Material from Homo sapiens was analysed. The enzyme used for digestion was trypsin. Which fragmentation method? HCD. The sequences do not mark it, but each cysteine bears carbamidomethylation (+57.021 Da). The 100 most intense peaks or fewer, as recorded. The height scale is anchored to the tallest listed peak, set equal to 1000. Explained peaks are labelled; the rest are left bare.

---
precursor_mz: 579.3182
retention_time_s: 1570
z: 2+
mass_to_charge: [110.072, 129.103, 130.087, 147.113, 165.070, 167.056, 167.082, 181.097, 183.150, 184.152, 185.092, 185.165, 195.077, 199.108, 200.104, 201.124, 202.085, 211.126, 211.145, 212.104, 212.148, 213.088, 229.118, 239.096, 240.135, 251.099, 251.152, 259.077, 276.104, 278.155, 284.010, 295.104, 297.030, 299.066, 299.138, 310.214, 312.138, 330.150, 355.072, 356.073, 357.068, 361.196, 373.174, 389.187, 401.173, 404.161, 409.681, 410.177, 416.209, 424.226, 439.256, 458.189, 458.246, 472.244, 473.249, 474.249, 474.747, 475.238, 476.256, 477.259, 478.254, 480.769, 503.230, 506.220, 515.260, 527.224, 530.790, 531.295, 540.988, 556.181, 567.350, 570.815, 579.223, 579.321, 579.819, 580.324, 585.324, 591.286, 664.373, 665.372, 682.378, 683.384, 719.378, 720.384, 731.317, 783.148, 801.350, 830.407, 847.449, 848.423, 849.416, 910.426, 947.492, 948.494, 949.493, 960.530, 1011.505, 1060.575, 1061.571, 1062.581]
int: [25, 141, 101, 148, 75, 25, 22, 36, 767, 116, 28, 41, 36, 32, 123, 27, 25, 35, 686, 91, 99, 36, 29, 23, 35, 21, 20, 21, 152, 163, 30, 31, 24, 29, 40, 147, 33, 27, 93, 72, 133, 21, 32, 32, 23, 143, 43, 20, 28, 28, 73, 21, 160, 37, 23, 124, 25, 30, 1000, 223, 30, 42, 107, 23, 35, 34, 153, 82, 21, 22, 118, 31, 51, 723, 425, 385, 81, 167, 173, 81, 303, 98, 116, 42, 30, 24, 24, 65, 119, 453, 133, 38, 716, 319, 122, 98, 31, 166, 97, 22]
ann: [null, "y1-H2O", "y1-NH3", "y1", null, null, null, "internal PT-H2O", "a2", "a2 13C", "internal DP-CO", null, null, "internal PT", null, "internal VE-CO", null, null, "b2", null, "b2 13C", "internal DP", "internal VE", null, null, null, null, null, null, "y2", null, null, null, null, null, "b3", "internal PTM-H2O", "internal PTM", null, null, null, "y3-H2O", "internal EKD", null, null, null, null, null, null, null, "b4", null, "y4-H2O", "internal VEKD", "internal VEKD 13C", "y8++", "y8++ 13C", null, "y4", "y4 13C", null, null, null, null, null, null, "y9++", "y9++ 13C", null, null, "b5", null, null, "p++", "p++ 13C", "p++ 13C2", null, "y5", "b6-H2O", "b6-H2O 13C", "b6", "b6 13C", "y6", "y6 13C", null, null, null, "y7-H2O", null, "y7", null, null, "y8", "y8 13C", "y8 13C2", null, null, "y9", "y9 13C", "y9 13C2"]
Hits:
1) PLVEKDPTMK, 0.99
PTMs: none
Molecular formula: C51H88N12O16S
Theoretical neutral mass: 1156.6162 Da
Precursor error: +4.9 ppm
Source protein: C-Jun-amino-terminal kinase-interacting protein 3 (MAPK8IP3, Q9UPT6)
Residues: 697-706
Organism: Homo sapiens
Measured neutral mass: 1156.622 Da
Order not shown by the fragments: P7-T8